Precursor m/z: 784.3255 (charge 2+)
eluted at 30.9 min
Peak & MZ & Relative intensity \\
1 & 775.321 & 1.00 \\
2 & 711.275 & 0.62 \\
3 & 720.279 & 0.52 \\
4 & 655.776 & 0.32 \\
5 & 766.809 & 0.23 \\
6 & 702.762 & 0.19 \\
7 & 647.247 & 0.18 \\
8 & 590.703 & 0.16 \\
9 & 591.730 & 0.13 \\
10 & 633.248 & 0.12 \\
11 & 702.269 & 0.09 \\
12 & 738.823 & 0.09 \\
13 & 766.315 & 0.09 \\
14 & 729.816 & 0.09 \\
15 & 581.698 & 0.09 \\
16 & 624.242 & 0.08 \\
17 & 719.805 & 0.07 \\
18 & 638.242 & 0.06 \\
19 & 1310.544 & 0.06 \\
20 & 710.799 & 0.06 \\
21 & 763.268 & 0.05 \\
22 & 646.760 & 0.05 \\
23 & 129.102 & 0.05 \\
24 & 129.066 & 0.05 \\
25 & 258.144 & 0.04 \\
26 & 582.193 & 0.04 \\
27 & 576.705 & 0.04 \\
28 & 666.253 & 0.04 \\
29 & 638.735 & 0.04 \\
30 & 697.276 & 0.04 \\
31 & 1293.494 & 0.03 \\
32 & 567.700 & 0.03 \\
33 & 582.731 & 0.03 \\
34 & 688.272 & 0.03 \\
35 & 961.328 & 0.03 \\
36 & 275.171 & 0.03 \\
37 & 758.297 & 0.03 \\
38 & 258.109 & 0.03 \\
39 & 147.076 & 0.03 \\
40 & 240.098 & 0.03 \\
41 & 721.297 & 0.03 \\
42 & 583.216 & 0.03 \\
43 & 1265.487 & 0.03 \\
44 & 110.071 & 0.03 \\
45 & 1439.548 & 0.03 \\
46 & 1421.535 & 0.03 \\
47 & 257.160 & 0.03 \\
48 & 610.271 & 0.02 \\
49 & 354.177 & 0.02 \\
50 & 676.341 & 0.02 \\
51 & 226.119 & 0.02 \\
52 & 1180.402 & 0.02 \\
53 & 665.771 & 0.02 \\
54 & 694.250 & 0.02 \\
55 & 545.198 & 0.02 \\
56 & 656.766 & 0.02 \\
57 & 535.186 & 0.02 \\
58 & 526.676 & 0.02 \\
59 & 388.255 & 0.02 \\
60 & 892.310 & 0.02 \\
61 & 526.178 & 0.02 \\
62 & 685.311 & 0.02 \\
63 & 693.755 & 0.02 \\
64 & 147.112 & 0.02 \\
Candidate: EQPQQNEC[+57.0215]QIQK and a calcium ion in place of two protons (+37.947 Da), position not fixed by the fragments
Chance of being right: 90%
Measured neutral mass: 1566.636 Da
Peak labels: y1 (147.112) | y2 (275.171) | y3 (388.255) | y5 (676.341) | y10 (1310.544) | y10++ (655.776) | y11++ (719.805) | b2 (258.109) | b7 (892.310) | b9 (1180.402) | b10 (1293.494) | b11 (1421.535) | y1-H2O (129.102) | y2-H2O (257.160) | y2-NH3 (258.144) | y11-H2O++ (710.799) | b2-H2O (240.098) | a10 (1265.487) | precursor-H2O++ (775.321) | int. QPQ (354.177)

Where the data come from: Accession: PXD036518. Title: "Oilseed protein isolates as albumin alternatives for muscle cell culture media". Sample details: organism: Glycine max; material: soybean protein isolate; extract: alkaline extraction, acid precipitation, soluble at pH 7.2, ultrafiltration 3 kDa. The digestion used trypsin. How were the spectra acquired? On Orbitrap Exploris 480, using HCD.